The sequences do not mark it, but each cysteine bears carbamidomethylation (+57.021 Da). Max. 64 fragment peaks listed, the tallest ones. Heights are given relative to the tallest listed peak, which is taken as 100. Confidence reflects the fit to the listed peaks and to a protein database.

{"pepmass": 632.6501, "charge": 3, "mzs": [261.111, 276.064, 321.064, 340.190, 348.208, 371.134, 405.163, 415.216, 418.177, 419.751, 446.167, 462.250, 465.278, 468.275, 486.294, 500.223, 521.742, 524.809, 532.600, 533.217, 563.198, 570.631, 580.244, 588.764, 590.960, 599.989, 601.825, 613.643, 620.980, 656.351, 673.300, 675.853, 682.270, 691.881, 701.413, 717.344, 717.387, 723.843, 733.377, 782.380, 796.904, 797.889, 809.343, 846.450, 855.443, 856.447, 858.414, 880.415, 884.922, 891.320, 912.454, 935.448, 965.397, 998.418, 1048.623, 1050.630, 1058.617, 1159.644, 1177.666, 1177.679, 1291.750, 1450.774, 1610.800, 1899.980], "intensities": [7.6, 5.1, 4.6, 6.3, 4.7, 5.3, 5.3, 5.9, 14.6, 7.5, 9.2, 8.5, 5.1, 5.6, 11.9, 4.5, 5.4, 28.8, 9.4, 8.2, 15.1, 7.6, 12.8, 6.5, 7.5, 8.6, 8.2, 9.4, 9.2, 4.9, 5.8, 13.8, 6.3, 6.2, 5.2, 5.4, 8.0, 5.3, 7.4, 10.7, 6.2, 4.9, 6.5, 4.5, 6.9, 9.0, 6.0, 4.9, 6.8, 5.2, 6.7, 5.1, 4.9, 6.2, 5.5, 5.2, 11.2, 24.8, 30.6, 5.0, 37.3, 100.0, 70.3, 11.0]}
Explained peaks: internal IEP = 340.190, a(4) = 418.177, y(7) 2+ = 419.751, b(4) = 446.167, y(4)-H2O = 468.275, y(4) = 486.294, y(9) 2+ = 524.809, internal CCIE = 563.198, y(14) 3+ = 570.631, y(15) 3+ = 613.643, y(6) = 701.413, y(12)-NH3 2+ = 717.387, y(13)-H2O 2+ = 796.904, y(14)-H2O 2+ = 846.450, y(14) 2+ = 855.443, y(9) = 1048.623, y(10)-H2O = 1159.644, y(10) = 1177.666, y(12) = 1450.774, y(13) = 1610.800
Proposed sequence: GEVCCIEPLHSKPELK, probability 0.99
PTMs: only the fixed ones
Elemental formula: C81H134N22O26S2
Monoisotopic mass: 1894.9281 Da
Share of listed intensity explained: 53%
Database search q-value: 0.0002
Taxon: Homo sapiens
Observed mass: 1894.928 Da
Stretches of unproven order: C5-I6, P8-L9, S11-K12, P13-K16

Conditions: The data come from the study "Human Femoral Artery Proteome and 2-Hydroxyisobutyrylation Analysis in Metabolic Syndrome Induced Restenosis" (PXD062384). The sample under study is from Homo sapiens. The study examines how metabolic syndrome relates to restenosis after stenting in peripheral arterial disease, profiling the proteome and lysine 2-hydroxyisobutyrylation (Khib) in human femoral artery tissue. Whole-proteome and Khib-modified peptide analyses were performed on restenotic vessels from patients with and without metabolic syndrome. Protease for the digest: trypsin. Which instrument? timsTOF Pro. Fragment peaks have been charge-reduced to 1+ wherever their charge could be determined.